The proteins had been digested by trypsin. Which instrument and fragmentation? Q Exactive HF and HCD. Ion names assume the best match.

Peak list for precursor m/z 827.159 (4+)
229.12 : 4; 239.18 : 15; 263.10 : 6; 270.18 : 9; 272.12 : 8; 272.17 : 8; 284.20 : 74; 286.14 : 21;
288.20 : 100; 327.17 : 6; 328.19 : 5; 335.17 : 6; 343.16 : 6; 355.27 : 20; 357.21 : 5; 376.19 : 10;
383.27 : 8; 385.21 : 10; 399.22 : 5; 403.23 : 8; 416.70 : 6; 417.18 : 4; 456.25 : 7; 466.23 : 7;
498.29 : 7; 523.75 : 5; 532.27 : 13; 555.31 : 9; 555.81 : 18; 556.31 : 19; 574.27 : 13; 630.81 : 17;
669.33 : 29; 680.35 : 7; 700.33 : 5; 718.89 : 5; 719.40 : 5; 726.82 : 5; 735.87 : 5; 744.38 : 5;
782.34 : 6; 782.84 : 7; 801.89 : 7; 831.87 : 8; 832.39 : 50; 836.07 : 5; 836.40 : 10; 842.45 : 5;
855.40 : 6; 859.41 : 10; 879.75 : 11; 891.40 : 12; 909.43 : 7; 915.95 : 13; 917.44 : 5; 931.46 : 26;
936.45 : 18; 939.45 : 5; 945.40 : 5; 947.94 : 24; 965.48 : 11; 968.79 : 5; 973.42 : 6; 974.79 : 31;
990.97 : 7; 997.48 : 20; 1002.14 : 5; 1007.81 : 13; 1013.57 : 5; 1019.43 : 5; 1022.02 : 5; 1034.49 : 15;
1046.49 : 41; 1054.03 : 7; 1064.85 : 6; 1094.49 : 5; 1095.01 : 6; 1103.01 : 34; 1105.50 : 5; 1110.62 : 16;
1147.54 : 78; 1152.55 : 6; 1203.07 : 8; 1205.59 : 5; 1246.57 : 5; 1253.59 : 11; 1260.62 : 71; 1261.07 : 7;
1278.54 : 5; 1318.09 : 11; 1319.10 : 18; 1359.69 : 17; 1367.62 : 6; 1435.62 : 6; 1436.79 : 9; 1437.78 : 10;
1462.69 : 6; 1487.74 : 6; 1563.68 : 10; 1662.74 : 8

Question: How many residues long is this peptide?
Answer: 29 residues long.

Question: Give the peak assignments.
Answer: 288.20 (y2 +LR) | 403.23 (y3 +D) | 532.27 (y4 +E) | 669.33 (y5 +H) | 335.17 (y5^2) | 832.39 (y6 +Y) | 416.70 (y6^2) | 931.46 (y7 +V) | 466.23 (y7^2) | 1046.49 (y8 +D) | 523.75 (y8^2) | 1147.54 (y9 +T) | 574.27 (y9^2) | 1260.62 (y10 +L) | 630.81 (y10^2) | 1359.69 (y11 +V) | 680.35 (y11^2) | 1487.74 (y12 +Q) | 744.38 (y12^2) | 801.89 (y13^2 +D) | 909.43 (y15^2 +TN) | 990.97 (y16^2 +Y) | 1034.49 (y17^2 +S) | 1103.01 (y18^2 +H) | 1152.55 (y19^2 +V) | 1203.07 (y20^2 +T) | 1253.59 (y21^2 +T) | 836.07 (y21^3) | 1064.85 (y28^3) | 270.18 (b3 +LGV) | 1094.49 (y18-NH3^2) | 735.87 (b14-H2O^2) | 343.16 (int(DQV)) | 456.25 (int(DQVL)) | 836.40 (y21^3 13C)

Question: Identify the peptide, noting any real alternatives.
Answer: LGVVNGLM[Oxidation]TTVHSYTNDQVLTDVYHEDLR
Match probability: 99%
Likely co-fragmented peptide: VEAAALVGMVVPAGTPPEVVNTLNK [z=3] - 229.12 (b2) | 555.31 (b6) | 842.45 (b9) | 1013.57 (y9) | 1110.62 (y10)